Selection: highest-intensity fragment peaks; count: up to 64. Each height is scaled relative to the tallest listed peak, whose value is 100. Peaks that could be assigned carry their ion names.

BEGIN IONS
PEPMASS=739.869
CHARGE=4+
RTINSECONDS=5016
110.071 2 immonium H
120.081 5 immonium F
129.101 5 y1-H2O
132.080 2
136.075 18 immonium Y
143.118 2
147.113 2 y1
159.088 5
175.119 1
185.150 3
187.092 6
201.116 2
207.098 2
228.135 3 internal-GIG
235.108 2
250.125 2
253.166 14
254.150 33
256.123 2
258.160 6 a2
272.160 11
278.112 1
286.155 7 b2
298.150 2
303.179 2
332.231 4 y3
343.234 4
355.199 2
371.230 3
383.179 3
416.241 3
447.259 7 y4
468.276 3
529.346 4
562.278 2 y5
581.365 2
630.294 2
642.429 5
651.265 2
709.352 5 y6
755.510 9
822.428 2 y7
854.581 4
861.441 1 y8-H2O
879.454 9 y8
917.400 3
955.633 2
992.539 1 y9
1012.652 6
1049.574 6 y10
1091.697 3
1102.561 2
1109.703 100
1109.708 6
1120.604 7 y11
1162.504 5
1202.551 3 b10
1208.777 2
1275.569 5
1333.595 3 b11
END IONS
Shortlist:
#1 VWLSFTHDTDMINYLAGIGLFDN[+0.9840]GKK: confident
Modifications: deamidation on N23
Molecular formula: C136H202N32O40S
Backbone bonds with an ion: 13 of 25
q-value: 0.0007

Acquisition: The digestion used trypsin.